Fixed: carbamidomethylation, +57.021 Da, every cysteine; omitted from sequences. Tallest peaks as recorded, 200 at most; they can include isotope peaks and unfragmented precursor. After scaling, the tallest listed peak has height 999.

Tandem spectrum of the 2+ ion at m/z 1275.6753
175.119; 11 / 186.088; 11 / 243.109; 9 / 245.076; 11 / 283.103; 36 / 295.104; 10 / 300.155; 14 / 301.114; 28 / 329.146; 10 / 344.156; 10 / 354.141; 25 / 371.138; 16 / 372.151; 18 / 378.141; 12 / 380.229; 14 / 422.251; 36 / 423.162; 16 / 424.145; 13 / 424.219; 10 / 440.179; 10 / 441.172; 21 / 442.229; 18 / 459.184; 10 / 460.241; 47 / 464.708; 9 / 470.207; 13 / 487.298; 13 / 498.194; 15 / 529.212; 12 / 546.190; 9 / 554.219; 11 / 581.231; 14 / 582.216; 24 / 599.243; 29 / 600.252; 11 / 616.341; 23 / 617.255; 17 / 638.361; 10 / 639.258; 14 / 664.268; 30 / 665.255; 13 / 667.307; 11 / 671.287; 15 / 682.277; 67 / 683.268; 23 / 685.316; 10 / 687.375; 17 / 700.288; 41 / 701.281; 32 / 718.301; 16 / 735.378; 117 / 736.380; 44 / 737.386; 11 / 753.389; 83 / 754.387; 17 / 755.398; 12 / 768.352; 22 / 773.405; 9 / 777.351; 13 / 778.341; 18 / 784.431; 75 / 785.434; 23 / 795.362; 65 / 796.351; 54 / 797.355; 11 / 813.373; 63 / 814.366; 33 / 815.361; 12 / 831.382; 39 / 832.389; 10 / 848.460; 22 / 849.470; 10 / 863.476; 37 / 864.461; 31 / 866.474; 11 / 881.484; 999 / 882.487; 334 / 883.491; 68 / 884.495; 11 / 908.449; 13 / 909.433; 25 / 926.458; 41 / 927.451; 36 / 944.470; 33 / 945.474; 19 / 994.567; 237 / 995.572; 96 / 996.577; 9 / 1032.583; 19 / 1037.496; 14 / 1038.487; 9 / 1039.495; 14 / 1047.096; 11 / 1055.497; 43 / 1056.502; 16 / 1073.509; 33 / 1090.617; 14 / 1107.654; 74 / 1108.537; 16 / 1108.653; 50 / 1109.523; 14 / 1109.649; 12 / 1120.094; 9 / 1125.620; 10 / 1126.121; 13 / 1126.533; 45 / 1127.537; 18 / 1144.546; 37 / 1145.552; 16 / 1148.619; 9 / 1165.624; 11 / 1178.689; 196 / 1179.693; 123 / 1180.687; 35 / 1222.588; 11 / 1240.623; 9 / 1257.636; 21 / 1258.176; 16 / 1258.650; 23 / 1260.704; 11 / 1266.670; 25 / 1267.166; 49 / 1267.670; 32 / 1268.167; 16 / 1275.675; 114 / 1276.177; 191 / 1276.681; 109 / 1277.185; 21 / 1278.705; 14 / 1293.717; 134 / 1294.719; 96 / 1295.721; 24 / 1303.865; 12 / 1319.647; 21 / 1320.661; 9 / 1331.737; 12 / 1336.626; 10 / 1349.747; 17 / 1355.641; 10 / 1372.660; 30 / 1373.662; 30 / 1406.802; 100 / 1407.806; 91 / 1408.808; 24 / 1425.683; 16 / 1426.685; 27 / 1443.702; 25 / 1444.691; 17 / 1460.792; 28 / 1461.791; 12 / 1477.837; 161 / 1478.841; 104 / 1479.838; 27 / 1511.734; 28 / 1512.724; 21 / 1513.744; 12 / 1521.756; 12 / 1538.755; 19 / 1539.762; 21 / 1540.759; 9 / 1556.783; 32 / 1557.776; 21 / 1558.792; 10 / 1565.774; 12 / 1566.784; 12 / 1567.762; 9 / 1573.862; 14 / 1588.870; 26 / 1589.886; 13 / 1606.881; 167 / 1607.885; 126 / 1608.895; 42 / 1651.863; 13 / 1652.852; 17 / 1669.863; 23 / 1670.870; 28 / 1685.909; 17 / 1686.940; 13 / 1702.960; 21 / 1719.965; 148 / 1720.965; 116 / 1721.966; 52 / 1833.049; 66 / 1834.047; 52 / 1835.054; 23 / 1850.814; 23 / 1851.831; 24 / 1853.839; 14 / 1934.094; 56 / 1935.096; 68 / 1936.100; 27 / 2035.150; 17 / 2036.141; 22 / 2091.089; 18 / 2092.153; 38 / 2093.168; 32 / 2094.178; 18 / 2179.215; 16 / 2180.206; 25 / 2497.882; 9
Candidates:
* EGNASGTTLLEALDAILPPARPTDK | near certain
Modified residues: none
Molecular formula: C110H184N30O39
Bonds covered: 19 of 24
Neutral mass: 2549.336 Da
Stretches of unproven order: E1-N3, P22-K25
Labelled peaks: 881.484 (y8) | 882.487 (y8 isotope) | 994.567 (y9) | 1178.689 (y11) | 1276.177 (parent++ isotope) | 1606.881 (y15) | 1477.837 (y14) | 1719.965 (y16) | 1293.717 (y12) | 1607.885 (y15 isotope) | 1179.693 (y11 isotope) | 1720.965 (y16 isotope) | 1275.675 (parent++) | 1276.681 (parent++ 2nd isotope) | 1478.841 (y14 isotope) | 1406.802 (y13) | 1294.719 (y12 isotope) | 995.572 (y9 isotope) | 1407.806 (y13 isotope) | 784.431 (y7) | 1107.654 (y10) | 883.491 (y8 2nd isotope) | 1935.096 (y18 isotope) | 1833.049 (y17) | 813.373 (b9-H2O) | 1934.094 (y18) | 1721.966 (y16 2nd isotope) | 1834.047 (y17 isotope) | 1108.653 (y10 isotope) | 1267.166 (parent-NH3++) | 460.241 (y4) | 1126.533 (b12-H2O) | 1055.497 (b11-H2O) | 1608.895 (y15 2nd isotope) | 926.458 (b10-H2O) | 700.288 (b8-H2O) | 831.382 (b9) | 2092.153 (y20) | 863.476 (y8-H2O) | 1144.546 (b12) | 422.251 (PPAR internal) | 283.103 (b3-H2O) | 1180.687 (y11 2nd isotope) | 944.470 (b10) | 1073.509 (b11) | 1267.670 (parent-NH3++ isotope) | 1556.783 (b16) | 2093.168 (y20 isotope) | 864.461 (y8-NH3) | 1372.660 (b14) | 1373.662 (b14 isotope) | 599.243 (b7-H2O) | 301.114 (b3) | 1670.870 (b17 isotope) | 1426.685 (b15-H2O isotope) | 1479.838 (y14 2nd isotope) | 1936.100 (y18 2nd isotope) | 1588.870 (y15-H2O) | 1266.670 (parent-H2O++) | 354.141 (b4-H2O) | 1443.702 (b15) | 2180.206 (y21 isotope) | 1408.808 (y13 2nd isotope) | 1295.721 (y12 2nd isotope) | 616.341 (y5) | 1258.650 (b13 isotope) | 785.434 (y7 isotope) | 1669.863 (b17) | 1835.054 (y17 2nd isotope) | 2036.141 (y19 isotope) | 441.172 (b5-H2O) | 1277.185 (parent++ 3rd isotope) | 1257.636 (b13) | 1557.776 (b16 isotope) | 1539.762 (b16-NH3) | 945.474 (b10 isotope) | 2094.178 (y20 2nd isotope) | 1127.537 (b12-H2O isotope) | 442.229 (y4-H2O) | 372.151 (b4) | 1652.852 (b17-NH3) | 687.375 (y6) | 617.255 (b7) | 2035.150 (y19) | 1056.502 (b11-H2O isotope) | 1145.552 (b12 isotope) | 1425.683 (b15-H2O) | 2179.215 (y21) | 718.301 (b8) | 1268.167 (parent-NH3++ 2nd isotope) | 498.194 (b6-H2O) | 300.155 (ALD internal) | 1090.617 (y10-NH3) | 1651.863 (b17-H2O) | 1126.121 (y22++ isotope) | 1589.886 (y15-H2O isotope) | 1109.649 (y10 2nd isotope) | 884.495 (y8 3rd isotope) | 186.088 (NA internal) | 1125.620 (y22++) | 459.184 (b5) | 832.389 (b9 isotope) | 344.156 (a4) | 1558.792 (b16 2nd isotope) | 638.361 (y12-H2O++) | 1355.641 (b14-NH3) | 1540.759 (b16-NH3 isotope) | 996.577 (y9 2nd isotope) | 243.109 (GNA internal)

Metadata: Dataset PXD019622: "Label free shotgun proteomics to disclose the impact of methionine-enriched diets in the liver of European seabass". The biological material was derived from Dicentrarchus labrax. Sample details: material: liver; time: 85 days of feeding. Proteins were digested with trypsin. MS/MS acquired on Q Exactive.